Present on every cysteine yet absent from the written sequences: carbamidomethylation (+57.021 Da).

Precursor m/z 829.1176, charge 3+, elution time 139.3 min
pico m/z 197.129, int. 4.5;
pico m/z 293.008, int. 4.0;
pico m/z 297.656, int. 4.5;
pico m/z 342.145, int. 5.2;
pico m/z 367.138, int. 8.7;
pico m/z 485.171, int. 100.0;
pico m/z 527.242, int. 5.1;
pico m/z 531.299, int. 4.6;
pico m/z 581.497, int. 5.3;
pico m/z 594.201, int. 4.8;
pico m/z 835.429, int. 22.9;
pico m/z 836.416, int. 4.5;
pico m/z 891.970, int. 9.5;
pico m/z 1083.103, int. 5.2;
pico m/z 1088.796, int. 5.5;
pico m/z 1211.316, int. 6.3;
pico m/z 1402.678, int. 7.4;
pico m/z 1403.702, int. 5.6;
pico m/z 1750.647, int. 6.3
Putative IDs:
1. EFTVLLLPVAQYQCVIHDALR	0.60
Measured neutral mass: 2484.331 Da
Ion assignments:
- 835.429: y(14)^2+
- 891.970: y(15)^2+
- 1402.678: y(11)
- 297.656: y(5)-17^2+

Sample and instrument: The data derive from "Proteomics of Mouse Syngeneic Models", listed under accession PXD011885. Organism of origin: Mus musculus. Recorded for this sample: strain: RENCA; tumor type: renal cancer; extract: membrane-enriched fraction. enzyme=trypsin. MS/MS on Q Exactive, fragmentation by HCD.